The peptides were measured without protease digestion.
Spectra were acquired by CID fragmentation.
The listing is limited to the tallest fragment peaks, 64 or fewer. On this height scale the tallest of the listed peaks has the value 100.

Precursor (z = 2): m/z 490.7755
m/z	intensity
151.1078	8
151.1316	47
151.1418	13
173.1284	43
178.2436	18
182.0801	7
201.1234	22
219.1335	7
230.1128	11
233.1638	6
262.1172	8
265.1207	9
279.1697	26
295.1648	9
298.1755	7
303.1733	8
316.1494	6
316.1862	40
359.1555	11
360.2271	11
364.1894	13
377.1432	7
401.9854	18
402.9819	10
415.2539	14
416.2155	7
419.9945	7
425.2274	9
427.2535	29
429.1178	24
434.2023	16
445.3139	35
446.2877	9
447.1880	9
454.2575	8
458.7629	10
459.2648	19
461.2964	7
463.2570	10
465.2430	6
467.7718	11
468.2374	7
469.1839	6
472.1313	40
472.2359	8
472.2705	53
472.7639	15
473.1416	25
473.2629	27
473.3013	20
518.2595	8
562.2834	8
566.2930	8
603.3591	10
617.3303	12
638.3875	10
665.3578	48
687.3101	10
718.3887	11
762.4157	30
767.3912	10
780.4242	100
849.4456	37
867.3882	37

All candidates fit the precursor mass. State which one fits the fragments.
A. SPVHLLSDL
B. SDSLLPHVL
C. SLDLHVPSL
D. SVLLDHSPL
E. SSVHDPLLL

Option C. Per candidate, the matched b and y ions number 2 for A, 2 for B, 11 for C, 4 for D and 2 for E.

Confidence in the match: 99%
Matched peaks: y2 +SL (219.1335) | y3 +P (316.1862) | y4 +V (415.2539) | y7 +DLH (780.4242) | b2 +SL (201.1234) | b3 +D (316.1494) | b5 +LH (566.2930) | b6 +V (665.3578) | b7 +P (762.4157) | b8 +S (849.4456) | b8²⁺ (425.2274) | y3-H2O (298.1755) | a2 (173.1284) | int DLHV (465.2430)